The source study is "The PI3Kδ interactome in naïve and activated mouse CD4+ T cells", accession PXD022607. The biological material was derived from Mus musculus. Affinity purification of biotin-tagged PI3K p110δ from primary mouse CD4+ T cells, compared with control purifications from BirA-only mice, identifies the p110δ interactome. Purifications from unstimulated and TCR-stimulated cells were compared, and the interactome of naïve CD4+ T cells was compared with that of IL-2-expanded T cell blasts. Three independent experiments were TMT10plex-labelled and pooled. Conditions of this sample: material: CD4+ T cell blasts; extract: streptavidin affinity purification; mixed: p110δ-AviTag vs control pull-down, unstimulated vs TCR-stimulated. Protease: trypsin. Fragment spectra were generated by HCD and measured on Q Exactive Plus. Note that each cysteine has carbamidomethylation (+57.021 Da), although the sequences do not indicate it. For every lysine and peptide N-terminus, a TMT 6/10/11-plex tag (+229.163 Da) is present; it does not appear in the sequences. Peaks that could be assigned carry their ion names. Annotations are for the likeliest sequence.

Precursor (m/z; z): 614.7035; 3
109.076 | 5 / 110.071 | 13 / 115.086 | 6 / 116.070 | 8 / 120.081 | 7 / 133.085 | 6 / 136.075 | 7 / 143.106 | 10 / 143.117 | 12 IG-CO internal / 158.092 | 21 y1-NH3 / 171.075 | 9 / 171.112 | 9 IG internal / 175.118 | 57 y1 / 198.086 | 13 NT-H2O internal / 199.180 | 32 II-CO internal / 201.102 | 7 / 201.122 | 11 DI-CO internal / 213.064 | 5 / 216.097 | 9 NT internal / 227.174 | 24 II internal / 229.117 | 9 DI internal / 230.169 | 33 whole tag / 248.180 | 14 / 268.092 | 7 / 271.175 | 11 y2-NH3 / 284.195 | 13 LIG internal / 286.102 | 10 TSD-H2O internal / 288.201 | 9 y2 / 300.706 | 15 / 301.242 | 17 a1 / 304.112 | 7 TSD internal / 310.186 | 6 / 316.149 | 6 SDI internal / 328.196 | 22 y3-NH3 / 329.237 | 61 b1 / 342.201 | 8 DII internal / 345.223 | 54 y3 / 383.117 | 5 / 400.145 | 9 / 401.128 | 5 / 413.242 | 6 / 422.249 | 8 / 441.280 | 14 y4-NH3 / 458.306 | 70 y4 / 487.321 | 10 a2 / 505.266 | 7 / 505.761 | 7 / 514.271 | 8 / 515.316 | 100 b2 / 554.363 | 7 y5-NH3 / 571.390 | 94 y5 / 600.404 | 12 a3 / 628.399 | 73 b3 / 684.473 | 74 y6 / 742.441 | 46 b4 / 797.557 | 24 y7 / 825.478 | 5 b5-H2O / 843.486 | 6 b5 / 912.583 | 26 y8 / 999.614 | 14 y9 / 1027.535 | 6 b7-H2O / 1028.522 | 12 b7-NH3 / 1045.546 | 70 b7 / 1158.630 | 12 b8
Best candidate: VWINTSDIILIGLR, confident, 99%
Modified residues: only the fixed ones
Formula: C83[13C]4H145N20[15N]O22
Mass error: -4.9 ppm
Measured neutral mass: 1841.089 Da
Order not shown by the fragments: none